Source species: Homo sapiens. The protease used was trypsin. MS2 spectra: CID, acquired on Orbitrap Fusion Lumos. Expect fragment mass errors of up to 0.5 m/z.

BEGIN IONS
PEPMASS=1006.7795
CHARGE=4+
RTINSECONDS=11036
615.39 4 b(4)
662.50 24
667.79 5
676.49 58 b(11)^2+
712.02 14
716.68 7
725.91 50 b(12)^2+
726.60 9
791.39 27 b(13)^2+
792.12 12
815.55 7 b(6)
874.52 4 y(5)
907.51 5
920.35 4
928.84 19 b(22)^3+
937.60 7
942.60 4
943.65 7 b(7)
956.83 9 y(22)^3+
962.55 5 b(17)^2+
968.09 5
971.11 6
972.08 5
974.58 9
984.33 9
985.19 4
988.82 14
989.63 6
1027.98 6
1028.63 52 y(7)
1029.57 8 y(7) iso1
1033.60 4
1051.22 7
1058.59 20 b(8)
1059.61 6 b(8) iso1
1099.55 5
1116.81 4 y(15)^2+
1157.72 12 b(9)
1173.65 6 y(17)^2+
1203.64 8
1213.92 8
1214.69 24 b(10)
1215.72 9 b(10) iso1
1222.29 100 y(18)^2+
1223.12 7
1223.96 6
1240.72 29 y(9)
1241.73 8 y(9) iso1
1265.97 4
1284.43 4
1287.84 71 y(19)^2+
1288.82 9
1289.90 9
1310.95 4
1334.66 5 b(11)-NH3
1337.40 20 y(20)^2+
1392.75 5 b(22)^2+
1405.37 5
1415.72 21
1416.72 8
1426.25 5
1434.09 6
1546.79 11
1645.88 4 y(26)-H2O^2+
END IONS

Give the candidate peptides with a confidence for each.
[TMT6plex]-NSALTVQDVGHVMPGGMMC[Carbamidomethyl]IVK[TMT6plex]PDGPPQLC[Carbamidomethyl]K[TMT6plex] (secure)

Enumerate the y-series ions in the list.
y5, y7, y9, y15, y17, y18, y19, y20 and y22.

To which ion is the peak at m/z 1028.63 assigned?
The peak at m/z 1028.63 is the ion y(7), which here means the last 7 residues (GPPQLCK), charge 1+.